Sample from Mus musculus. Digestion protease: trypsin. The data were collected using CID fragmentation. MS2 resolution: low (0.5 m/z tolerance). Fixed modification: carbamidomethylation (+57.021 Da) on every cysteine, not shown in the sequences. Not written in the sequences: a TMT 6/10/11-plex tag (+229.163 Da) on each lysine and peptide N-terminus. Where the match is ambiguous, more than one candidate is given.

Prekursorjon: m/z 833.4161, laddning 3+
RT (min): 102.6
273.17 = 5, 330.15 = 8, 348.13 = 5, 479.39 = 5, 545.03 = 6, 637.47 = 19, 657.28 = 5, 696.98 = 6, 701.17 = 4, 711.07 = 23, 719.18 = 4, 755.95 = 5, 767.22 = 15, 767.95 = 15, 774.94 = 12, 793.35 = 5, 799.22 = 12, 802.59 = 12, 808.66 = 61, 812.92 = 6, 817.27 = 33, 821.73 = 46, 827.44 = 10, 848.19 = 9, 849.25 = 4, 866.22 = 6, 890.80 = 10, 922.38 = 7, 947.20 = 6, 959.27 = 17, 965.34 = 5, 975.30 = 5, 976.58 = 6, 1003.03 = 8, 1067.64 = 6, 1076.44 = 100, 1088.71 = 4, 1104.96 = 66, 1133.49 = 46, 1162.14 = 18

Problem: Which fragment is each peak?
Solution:
* 348.13 = y5
* 719.18 = y8
* 866.22 = y9
* 965.34 = y10
* 657.28 = b4
* 975.30 = b7
* 1088.71 = b8
* 637.47 = b10++
* 711.07 = b11++
* 767.22 = b12++
* 890.80 = b14++
* 959.27 = b15++
* 1076.44 = b17++
* 1104.96 = b18++
* 1133.49 = b19++
* 273.17 = y4-H2O
* 330.15 = y5-H2O
* 701.17 = y8-H2O
* 696.98 = y14-H2O++
* 976.58 = y19-H2O++
* 799.22 = b5-H2O
* 817.27 = b13++ or b5
* 827.44 = parent-H2O+++

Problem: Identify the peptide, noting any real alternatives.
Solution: LADQCTGLQGFLVFHSFGGGTG
ID confidence: very strong
Could also be: none in contention

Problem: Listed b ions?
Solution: b4, b7, b8, b10, b11, b12, b14, b15, b17, b18 and b19.

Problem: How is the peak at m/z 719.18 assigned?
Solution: The ion observed at m/z 719.18 is y8. It represents the last 8 residues (HSFGGGTG), charge 1+.